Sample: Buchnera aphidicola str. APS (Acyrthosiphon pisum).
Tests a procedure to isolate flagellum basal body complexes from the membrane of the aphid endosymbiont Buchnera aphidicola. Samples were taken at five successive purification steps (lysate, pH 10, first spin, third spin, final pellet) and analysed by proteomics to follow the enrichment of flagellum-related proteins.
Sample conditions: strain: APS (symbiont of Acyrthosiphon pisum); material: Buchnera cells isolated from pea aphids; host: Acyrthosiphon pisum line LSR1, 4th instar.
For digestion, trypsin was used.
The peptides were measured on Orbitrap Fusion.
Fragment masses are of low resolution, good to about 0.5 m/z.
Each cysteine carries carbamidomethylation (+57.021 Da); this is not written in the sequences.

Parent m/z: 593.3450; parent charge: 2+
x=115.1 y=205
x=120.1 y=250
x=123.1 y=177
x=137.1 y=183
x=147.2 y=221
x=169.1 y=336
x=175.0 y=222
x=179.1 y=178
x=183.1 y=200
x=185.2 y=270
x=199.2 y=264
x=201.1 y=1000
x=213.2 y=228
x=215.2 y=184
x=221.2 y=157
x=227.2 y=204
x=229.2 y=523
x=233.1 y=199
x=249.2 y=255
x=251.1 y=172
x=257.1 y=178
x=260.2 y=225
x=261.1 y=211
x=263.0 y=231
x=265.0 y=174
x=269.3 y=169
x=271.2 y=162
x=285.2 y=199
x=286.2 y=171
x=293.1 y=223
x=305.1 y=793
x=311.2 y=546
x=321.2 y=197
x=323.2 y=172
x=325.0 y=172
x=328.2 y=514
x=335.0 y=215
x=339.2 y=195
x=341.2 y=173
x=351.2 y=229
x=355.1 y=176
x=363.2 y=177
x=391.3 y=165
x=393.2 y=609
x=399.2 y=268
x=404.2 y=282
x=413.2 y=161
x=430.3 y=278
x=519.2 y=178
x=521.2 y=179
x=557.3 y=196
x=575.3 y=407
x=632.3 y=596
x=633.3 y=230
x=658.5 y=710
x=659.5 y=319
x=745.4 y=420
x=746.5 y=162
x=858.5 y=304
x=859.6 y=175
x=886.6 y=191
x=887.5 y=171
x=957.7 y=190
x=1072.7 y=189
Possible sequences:
- IDVLIIDTAGR, 0.99
Modified residues: none
Elemental formula: C52H92N14O17
Explained intensity: 33%
Backbone bonds with an ion: 8 of 10
Protein match: Signal recognition particle receptor FtsY (ftsY, P57137)
Position in protein: 260-270
Precursor neutral mass: 1184.675 Da
Order taken from the database: T8-G10
Annotation: 175.0 -> y1+ | 404.2 -> y4+ | 519.2 -> y5+ | 260.2 -> y5++ | 632.3 -> y6+ | 745.4 -> y7+ | 858.5 -> y8+ | 957.7 -> y9+ | 1072.7 -> y10+ | 229.2 -> b2+ | 328.2 -> b3+ | 215.2 -> y2-NH3+ | 285.2 -> y3-H2O+ | 201.1 -> a2+ | 413.2 -> a4+ | 633.3 -> y6+ isotope | 746.5 -> y7+ isotope | 859.6 -> y8+ isotope